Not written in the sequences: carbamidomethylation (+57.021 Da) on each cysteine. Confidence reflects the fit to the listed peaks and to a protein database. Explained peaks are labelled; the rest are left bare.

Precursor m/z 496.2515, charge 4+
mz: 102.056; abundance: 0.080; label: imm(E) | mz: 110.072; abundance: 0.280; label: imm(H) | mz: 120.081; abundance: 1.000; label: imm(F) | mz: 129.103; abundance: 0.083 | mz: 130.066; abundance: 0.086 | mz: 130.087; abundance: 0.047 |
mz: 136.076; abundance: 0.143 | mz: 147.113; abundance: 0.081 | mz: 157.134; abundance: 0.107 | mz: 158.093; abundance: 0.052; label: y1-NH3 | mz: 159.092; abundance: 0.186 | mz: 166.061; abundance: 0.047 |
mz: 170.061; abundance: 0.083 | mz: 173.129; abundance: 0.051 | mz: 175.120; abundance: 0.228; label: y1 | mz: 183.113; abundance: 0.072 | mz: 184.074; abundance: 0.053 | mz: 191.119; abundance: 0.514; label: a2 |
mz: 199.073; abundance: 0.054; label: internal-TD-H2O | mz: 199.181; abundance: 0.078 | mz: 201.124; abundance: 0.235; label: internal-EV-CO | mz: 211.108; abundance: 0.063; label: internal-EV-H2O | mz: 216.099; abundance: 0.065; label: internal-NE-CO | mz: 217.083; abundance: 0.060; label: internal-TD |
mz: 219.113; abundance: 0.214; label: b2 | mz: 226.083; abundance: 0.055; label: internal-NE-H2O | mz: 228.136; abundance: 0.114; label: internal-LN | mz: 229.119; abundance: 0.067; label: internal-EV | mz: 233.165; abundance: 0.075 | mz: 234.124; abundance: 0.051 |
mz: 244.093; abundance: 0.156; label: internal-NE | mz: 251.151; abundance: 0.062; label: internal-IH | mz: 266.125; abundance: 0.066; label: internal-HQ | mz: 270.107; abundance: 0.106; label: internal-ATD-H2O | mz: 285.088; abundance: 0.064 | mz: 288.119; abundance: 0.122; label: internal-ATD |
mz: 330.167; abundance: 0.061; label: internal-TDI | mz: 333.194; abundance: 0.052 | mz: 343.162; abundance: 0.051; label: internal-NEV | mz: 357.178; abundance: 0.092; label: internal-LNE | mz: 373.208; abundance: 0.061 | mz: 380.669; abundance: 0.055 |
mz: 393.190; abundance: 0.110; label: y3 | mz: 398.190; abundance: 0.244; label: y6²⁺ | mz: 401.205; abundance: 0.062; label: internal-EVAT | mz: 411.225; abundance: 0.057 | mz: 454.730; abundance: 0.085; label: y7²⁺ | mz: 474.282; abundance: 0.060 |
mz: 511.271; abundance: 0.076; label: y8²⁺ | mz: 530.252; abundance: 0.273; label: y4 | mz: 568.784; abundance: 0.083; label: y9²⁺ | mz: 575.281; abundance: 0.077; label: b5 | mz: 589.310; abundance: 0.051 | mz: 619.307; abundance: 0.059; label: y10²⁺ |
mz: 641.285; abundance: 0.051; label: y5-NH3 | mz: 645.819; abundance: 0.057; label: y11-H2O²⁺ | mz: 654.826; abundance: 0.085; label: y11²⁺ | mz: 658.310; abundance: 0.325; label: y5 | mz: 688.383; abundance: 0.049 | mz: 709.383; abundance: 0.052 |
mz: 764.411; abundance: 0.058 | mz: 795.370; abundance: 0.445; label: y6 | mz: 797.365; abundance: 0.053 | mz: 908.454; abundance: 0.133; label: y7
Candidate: AFLNEVATDIIHQHSMR [99%]
Calculated monoisotopic mass: 1980.9840 Da | Error: -3.6 ppm | Intensity explained: 76% | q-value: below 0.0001 | Protein: GCN20 (NCU04051, Q7RZG5) | Species: Neurospora crassa

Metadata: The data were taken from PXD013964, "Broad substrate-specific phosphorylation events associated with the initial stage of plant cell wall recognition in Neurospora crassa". This sample is of Neurospora crassa origin. The sample: strain: FGSC 2489; genotype: wild type; medium: Vogel's salts, pre-grown on 2% sucrose; treatment: cellobiose; dose: 0.5%; time: 2 minute. The peptides come from proteins digested with trypsin. Source instrument: Q Exactive.